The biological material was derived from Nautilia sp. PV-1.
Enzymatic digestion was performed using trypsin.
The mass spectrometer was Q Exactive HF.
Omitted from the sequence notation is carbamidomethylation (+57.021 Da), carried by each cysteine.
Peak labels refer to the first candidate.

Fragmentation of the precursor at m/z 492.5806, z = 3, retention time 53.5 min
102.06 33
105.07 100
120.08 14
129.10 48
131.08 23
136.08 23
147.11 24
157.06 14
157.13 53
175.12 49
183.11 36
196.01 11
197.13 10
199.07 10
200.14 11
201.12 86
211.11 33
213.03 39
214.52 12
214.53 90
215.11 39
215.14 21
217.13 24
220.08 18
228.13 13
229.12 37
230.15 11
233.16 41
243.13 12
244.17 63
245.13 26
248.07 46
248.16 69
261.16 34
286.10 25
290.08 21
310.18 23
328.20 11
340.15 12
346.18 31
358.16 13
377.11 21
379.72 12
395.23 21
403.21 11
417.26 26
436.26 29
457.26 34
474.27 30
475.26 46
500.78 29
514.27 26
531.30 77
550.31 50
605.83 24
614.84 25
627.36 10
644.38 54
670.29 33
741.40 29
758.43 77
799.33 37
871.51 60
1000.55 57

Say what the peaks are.
102.06: E immonium
129.10: y1-H2O
147.11: y1
220.08: a2
248.07: b2
340.15: internal EVE-H2O
358.16: internal EVE
377.11: b3
379.72: y6²⁺
417.26: y3
436.26: y7²⁺
500.78: y8²⁺
514.27: y4-NH3
531.30: y4
550.31: y9²⁺
605.83: y10-H2O²⁺
614.84: y10²⁺
627.36: y5-NH3
644.38: y5
741.40: y6-NH3
758.43: y6
871.51: y7
1000.55: y8

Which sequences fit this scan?
1. SCEVELNINNRK (almost certain, 99%)

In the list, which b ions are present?
b2 and b3.

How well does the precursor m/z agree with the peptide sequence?
Error +0.1 ppm vs. calculated m/z 492.5806.

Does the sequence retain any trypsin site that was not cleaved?
1 altogether: after R11.